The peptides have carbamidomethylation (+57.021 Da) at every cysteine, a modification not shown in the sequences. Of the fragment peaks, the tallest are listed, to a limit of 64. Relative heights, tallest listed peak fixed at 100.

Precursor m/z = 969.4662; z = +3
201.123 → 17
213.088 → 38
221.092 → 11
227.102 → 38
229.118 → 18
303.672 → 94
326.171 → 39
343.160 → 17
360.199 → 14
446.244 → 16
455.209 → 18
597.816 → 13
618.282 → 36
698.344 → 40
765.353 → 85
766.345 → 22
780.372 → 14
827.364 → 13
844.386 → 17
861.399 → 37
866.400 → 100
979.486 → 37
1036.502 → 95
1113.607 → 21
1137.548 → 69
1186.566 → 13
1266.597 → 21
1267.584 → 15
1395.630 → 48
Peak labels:
a2 201.123
int. PD 213.088
int. PE 227.102
b2 229.118
int. PDL 326.171
b3 343.160
y3 360.199
int. DLPE 455.209
y5 618.282
b6 698.344
y6 765.353
b7-NH3 844.386
b7 861.399
y7 866.400
y8 979.486
y9 1036.502
y10 1137.548
b10 1186.566
y11 1266.597
y12 1395.630
Rank 1: VENLNQYPDLPEVEETGLTFEENAR
Confidence: strong, 90%
Mods: none; Chemical formula: C126H192N32O47; Precursor mass error: +5.2 ppm; Bonds covered: 14 of 24; Source protein: dITP/XTP pyrophosphatase (SMU_1717c, Q8DSQ6); Taxon: Streptococcus mutans

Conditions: Organism(s): Streptococcus mutans serotype C. Experimental condition: material: cytoplasmic membrane; medium: Terleckyj defined medium; genotype: wild type. Protease used: trypsin. Instrument = Q Exactive HF.